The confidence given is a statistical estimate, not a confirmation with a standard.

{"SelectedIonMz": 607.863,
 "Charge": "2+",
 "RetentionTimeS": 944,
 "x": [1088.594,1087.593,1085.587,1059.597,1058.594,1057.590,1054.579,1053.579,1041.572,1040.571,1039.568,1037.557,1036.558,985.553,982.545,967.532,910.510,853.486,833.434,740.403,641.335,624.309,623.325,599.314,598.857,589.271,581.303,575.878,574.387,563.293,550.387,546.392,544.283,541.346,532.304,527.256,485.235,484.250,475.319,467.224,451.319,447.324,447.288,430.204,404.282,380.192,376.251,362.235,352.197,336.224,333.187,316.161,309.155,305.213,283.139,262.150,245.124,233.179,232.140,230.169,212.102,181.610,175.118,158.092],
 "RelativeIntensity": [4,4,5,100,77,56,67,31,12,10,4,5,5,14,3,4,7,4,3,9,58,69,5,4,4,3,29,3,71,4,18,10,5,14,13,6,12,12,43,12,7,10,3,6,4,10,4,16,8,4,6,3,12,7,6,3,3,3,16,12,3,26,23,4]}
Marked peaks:
ion	m/z
y1	175.118
y2	262.150
y3	333.187
y5	544.283
y6	641.335
y7	740.403
y8	853.486
b1	362.235
b2	475.319
b3	574.387
y1-NH3	158.092
y2-NH3	245.124
y3-NH3	316.161
y4-NH3	430.204
y5-NH3	527.256
y6-H2O	623.325
y6-NH3	624.309
a2	447.324
a3	546.392
prec-H2O(2+)	598.857
int. PNA	283.139
int. PPN	309.155
int. PPNA	380.192
int. PPNAS	467.224
whole tag	305.213
Potential peptides:
1. [+304.2071]-GLVPPNASR	99%
Modified residues: a TMTpro tag on the N-terminus | Molecular formula: C47[13C]7H92N14[15N]2O15 | Calculated mass: 1213.7104 Da | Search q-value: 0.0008 | Protein: Galectin-7 (LGALS7, P47929) | Residues: 24-32 | Observed mass: 1213.711 Da | Order not fixed by the main ion series: P5-N6

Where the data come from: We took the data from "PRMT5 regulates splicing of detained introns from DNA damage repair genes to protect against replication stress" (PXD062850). The sample material stems from Homo sapiens. Sample conditions: material: Merkel cell carcinoma cells. Protein digestion was performed with trypsin. These are HCD spectra acquired on Orbitrap Eclipse.